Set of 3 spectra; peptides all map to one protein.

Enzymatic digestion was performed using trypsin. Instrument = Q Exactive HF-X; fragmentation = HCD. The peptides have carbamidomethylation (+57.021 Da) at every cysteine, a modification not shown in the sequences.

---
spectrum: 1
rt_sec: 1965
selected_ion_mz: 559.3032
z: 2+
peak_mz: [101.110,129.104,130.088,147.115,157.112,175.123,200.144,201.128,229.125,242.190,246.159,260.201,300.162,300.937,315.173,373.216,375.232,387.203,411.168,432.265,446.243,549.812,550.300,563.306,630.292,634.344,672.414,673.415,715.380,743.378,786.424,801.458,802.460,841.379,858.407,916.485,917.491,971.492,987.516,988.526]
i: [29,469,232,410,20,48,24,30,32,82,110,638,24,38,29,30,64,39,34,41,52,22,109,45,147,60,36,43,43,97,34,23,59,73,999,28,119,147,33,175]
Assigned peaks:
147.115 y1 +K
260.201 y2 +L
375.232 y3 +D
387.203 b3 +RTE
630.292 b6 +GDA
743.378 b7 +L
858.407 b8 +D
971.492 b9 +L
129.104 y1-H2O
130.088 y1-NH3
242.190 y2-H2O
841.379 b8-NH3
715.380 a7
550.300 precursor-H2O 2+
300.162 int DAL
101.110 immonium K
Top hit: RTEGDALDLK
Posterior probability: 99%
Looks chimeric with: KADELIAEAR, 2+, precursor 558.32. Ions: y1 175.123, b2 200.144, y2 246.159, b3 315.173, y4 446.243, y6 672.414, y7 801.458, y8 916.485

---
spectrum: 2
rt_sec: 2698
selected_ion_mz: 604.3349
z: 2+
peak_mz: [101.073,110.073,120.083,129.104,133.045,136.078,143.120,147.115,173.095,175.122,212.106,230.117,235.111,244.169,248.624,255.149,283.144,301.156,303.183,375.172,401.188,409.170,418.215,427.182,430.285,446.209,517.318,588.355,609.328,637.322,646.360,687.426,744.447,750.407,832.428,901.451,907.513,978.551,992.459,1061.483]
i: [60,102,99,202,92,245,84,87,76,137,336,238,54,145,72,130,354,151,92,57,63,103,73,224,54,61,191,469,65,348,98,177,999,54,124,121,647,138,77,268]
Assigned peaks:
175.122 y1 +R
430.285 y4 +ALA
517.318 y5 +S
588.355 y6 +A
687.426 y7 +V
744.447 y8 +G
907.513 y9 +Y
978.551 y10 +A
230.117 b3 +GAT
301.156 b4 +A
212.106 b3-H2O
283.144 b4-H2O
446.209 b5-H2O
101.073 a2
173.095 int AT
235.111 int AY
136.078 immonium Y
Top hit: GATAYGVASALAR
Posterior probability: 99%

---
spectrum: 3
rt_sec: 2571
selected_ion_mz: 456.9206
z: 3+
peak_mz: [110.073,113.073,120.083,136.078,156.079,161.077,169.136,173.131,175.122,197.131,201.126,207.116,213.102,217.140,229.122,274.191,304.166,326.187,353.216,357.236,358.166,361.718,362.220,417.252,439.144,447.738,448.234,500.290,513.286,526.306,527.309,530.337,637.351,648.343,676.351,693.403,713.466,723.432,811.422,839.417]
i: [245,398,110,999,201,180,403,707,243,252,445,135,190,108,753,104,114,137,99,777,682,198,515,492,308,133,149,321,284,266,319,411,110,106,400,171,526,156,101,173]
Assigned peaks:
175.122 y1 +R
304.166 y2 +E
417.252 y3 +I
530.337 y4 +I
693.403 y5 +Y
513.286 b5
676.351 b6 +Y
839.417 b7 +Y
120.083 b2-NH3 2+
811.422 a7
136.078 immonium Y
Top hit: VRDAAYYIIER
Posterior probability: 99%

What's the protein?
L-lactate dehydrogenase (ldh, A0A2X0QQL6, Brochothrix thermosphacta).

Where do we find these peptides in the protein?
RTEGDALDLK (45-54), VRDAAYYIIER (217-227), GATAYGVASALAR (229-241).

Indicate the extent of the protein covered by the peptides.
34 of the 321 residues, or 11%.